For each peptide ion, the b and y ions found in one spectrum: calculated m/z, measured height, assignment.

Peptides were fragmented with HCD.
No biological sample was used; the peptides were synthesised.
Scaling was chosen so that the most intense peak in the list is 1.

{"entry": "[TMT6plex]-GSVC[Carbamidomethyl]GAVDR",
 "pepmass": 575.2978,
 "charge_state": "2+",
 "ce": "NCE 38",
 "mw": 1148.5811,
 "mz": [175.119, 287.192, 290.146, 374.224, 460.251, 473.292, 517.273, 633.323, 677.304, 690.344, 761.381, 776.372, 860.450, 863.404, 975.477],
 "intensity": [1.00, 0.06, 0.04, 0.11, 0.02, 0.13, 0.07, 0.11, 0.07, 0.25, 0.39, 0.06, 0.12, 0.06, 0.39],
 "assignment": ["y1", "b1", "y2", "b2", "y4", "b3", "y5", "b4", "y6", "b5", "b6", "y7", "b7", "y8", "b8"]}

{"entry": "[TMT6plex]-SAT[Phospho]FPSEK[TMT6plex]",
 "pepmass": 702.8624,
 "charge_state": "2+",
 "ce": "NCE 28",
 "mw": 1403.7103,
 "mz": [317.202, 376.276, 388.239, 505.318, 569.253, 592.350, 689.403, 716.322, 836.472, 1029.449],
 "intensity": [0.13, 0.35, 0.21, 0.05, 0.19, 0.05, 1.00, 0.09, 0.90, 0.03],
 "assignment": ["b1", "y1", "b2", "y2", "b3", "y3", "y4", "b4", "y5", "b7"]}

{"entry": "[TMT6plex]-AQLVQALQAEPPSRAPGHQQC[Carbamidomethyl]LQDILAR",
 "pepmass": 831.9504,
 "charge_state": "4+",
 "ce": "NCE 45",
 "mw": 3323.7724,
 "mz": [175.119, 246.156, 301.207, 359.240, 429.266, 472.324, 542.350, 587.351, 641.418, 691.354, 715.410, 768.391, 769.477, 828.494, 840.514, 928.484, 953.598, 974.003, 988.524, 989.520, 1022.529, 1116.583, 1122.569, 1152.694, 1244.642, 1438.722, 1535.775],
 "intensity": [0.45, 0.06, 0.33, 0.06, 0.59, 0.42, 1.00, 0.09, 0.76, 0.02, 0.09, 0.12, 0.55, 0.08, 0.46, 0.03, 0.09, 0.05, 0.08, 0.03, 0.20, 0.08, 0.03, 0.03, 0.08, 0.03, 0.08],
 "assignment": ["y1", "y2", "b1", "y3", "b2", "y4", "b3", "y5", "b4", "y11++", "y6", "y13++", "b5", "y7", "b6", "y25+++", "b7", "y17++", "y8", "b25+++", "y18++", "y9", "y20++", "b9", "y10", "y12", "y13"]}

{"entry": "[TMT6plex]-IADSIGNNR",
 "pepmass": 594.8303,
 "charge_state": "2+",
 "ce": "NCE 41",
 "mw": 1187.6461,
 "mz": [175.119, 289.162, 343.254, 403.205, 414.291, 460.226, 529.318, 573.310, 616.350, 660.342, 729.434, 775.369, 786.456, 846.406, 900.499],
 "intensity": [0.67, 0.07, 0.42, 0.03, 0.15, 0.10, 0.63, 0.07, 0.58, 1.00, 0.12, 0.11, 0.21, 0.33, 0.09],
 "assignment": ["y1", "y2", "b1", "y3", "b2", "y4", "b3", "y5", "b4", "y6", "b5", "y7", "b6", "y8", "b7"]}